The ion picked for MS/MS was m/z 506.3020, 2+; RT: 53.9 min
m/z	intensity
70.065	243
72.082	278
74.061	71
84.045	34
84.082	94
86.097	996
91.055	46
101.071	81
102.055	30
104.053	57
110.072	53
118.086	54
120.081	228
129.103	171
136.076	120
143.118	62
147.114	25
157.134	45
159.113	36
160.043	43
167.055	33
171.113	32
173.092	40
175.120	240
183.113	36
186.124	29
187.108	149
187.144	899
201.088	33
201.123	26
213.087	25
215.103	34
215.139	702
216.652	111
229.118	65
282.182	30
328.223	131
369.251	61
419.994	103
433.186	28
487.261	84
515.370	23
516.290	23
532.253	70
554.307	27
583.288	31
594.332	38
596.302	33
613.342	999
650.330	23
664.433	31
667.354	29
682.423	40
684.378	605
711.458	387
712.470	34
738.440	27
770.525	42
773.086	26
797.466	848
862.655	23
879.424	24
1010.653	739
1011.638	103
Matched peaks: 175.120 (y1 +R); 516.290 (y4 +NIN); 613.342 (y5 +P); 684.378 (y6 +A); 797.466 (y7 +I); 215.139 (b2 +TL); 328.223 (b3 +I); 667.354 (y6-NH3); 74.061 (a1); 187.144 (a2); 282.182 (IAP internal); 70.065 (immonium P); 86.097 (immonium L/I)
Peptide candidates:
- TLIAPNINR [98%]
Mass error: +2.1 ppm
Share of listed intensity explained: 59%
Order taken from the database: T1-L2, N6-N8

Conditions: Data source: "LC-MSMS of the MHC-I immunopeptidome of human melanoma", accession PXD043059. organism=Homo sapiens. Sample conditions: extract: MHC class I immunoprecipitated peptides. The experiment did not involve protease digestion of the sample. The data come from orbitrap.